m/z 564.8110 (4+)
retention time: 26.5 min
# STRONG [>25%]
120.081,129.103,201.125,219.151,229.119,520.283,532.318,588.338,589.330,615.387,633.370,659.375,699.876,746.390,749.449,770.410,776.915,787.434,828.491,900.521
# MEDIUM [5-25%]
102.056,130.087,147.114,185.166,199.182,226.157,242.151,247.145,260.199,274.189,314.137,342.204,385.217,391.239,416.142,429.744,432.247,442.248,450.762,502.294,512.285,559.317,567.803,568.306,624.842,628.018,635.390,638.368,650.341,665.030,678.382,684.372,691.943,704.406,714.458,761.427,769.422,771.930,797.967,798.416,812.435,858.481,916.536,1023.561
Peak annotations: y1 +K at 147.114, y2 +L at 260.199, y3 +M at 391.239, y4 +E at 520.283, y5 +L at 633.370, y6 +A at 704.406, y7 +G at 761.427, y8 +P at 858.481, y8++ at 429.744, b2 +VF at 247.145, b7 at 812.435, b12++ at 699.876, b14++ +PG at 776.915, y1-H2O at 129.103, y1-NH3 at 130.087, a2 at 219.151, internal GAL at 242.151, internal TDP at 314.137, internal PLRTTD at 684.372, imm E at 102.056, imm F at 120.081
What it could be:
1. VFEPKNPLRTTDPGALEMLK (confidence 0.99)
Modified residues: none | Precursor mass error: +7.3 ppm | Explained intensity: 34% | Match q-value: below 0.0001 | Organism: Acididesulfobacillus acetoxydans | Precursor neutral mass: 2255.215 Da | Stretches of unproven order: V1-F2, E3-P7, L8-D12

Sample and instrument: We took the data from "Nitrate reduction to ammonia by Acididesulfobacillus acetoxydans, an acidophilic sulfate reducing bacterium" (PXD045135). The sample was taken from Acididesulfobacillus acetoxydans. The sample: strain: DSM 29876; material: cells; medium: anoxic basal medium with glycerol and yeast extract; time: mid-exponential phase; treatment: sulfate as electron acceptor (20 mM sulfate). The digestion used trypsin. Recorded with HCD fragmentation (instrument: Orbitrap Exploris 480).